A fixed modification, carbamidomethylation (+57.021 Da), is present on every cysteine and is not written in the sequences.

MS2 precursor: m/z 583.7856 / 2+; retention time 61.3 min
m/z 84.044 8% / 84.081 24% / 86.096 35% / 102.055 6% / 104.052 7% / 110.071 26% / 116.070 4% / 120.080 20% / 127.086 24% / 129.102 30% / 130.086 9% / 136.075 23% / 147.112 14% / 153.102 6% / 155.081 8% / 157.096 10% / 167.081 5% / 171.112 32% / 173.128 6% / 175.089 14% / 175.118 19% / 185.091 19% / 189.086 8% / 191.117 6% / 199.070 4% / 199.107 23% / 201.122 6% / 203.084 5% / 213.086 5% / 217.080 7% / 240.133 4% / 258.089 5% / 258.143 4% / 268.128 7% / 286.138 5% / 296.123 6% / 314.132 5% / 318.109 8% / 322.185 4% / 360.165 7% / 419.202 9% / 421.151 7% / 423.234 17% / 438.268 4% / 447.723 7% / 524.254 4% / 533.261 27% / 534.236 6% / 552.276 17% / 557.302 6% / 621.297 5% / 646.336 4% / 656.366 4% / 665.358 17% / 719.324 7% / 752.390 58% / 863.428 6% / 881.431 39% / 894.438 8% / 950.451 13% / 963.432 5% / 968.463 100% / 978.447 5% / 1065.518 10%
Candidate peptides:
* TPSESLQ(+0.98)TFR (0.99)
Molecular formula: C50H79N13O19 | Share of listed intensity explained: 64% | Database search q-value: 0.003 | From protein: Prostaglandin E synthase 2 (MEDL_3533, A0A8S3Q231) | Taxon: Mytilus edulis
Ion assignments:
y1 175.118
y2 322.185
y3 423.234
y4 552.276
y5 665.358
y6 752.390
y7 881.431
y8 968.463
y9 1065.518
y9^2+ 533.261
b2 199.107
b3 286.138
y7-18 863.428
y8-18 950.451
y9-18^2+ 524.254
b3-18 268.128
a2 171.112
a3 258.143
internal PS-28 157.096
internal PS-18 167.081
internal SL-28 173.128
internal PS 185.091
internal SE-28 189.086
internal SE-18 199.070
internal SL 201.122
internal SE 217.080
internal PSE-18 296.123
internal PSE 314.132
E-18 immonium 84.044
L/I immonium 86.096
E immonium 102.055
F immonium 120.080

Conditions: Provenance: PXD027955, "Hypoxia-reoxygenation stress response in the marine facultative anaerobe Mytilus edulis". In terms of species, the sample is from Mytilus edulis. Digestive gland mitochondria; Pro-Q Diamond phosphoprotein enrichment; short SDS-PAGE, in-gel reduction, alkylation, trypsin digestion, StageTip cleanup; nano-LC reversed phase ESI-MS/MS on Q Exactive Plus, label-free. Sample conditions: material: digestive gland mitochondria; extract: phosphoprotein enrichment; treatment: hypoxia-reoxygenation (10 min anoxia, 15 min reoxygenation). The digestion used trypsin.